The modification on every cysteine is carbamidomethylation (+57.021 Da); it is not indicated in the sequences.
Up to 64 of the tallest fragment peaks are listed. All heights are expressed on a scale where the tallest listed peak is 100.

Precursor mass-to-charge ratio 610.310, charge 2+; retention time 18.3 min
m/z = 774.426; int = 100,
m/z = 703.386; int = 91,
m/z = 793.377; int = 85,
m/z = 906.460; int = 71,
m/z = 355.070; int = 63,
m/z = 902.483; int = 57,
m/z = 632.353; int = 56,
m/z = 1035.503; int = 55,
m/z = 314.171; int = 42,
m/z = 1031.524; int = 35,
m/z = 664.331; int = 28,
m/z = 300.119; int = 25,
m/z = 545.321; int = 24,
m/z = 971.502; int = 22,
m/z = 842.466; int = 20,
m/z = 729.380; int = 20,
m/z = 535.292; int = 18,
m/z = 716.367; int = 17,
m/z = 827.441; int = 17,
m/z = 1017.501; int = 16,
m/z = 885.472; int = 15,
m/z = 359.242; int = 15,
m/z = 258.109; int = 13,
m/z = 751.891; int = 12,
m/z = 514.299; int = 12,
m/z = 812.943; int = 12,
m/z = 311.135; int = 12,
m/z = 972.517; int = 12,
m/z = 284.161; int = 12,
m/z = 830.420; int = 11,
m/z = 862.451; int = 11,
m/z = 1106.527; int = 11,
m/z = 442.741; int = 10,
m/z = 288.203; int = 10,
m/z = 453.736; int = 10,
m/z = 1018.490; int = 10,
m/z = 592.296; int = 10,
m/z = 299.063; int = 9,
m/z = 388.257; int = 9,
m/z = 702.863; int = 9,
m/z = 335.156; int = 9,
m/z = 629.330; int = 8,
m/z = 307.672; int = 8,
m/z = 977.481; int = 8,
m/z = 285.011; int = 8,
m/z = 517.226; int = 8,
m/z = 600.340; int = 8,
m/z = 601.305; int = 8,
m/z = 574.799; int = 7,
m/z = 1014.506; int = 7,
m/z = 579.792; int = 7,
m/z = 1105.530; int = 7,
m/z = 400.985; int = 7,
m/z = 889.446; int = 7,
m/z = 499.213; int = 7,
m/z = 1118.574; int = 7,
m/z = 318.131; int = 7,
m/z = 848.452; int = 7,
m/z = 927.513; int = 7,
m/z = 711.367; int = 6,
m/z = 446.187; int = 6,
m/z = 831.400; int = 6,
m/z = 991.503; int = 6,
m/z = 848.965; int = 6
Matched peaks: 288.203: y(2) | 359.242: y(3) | 545.321: y(4) | 632.353: y(5) | 703.386: y(6) | 774.426: y(7) | 902.483: y(8) | 1031.524: y(9) | 1118.574: y(10) | 318.131: b(3) | 446.187: b(4) | 517.226: b(5) | 307.672: y(5)-H2O^2+ | 885.472: y(8)-NH3 | 442.741: y(8)-H2O^2+ | 1014.506: y(9)-NH3 | 300.119: b(3)-H2O | 499.213: b(5)-H2O | 601.305: precursor-H2O^2+
What it could be: {"TSEQAASWALR": "99%"}
PTMs: none | Theoretical neutral mass: 1218.5993 Da | Matched intensity: 39% | Bond coverage: 9 of 10 | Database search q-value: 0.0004 | Measured neutral mass: 1218.605 Da | Order taken from the database: L10-R11

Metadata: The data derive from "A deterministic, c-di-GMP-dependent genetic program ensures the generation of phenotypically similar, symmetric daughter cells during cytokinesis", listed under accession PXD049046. Organism of origin: Myxococcus xanthus. Conditions of this sample: material: cells; treatment: biotin 100 µM and cephalexin 35 µg/ml; time: 4 h; medium: 1% CTT liquid medium; extract: streptavidin enrichment of biotinylated proteins, on-bead tryptic digest. Proteins were digested with trypsin. Data were collected with HCD fragmentation on Orbitrap Exploris 480.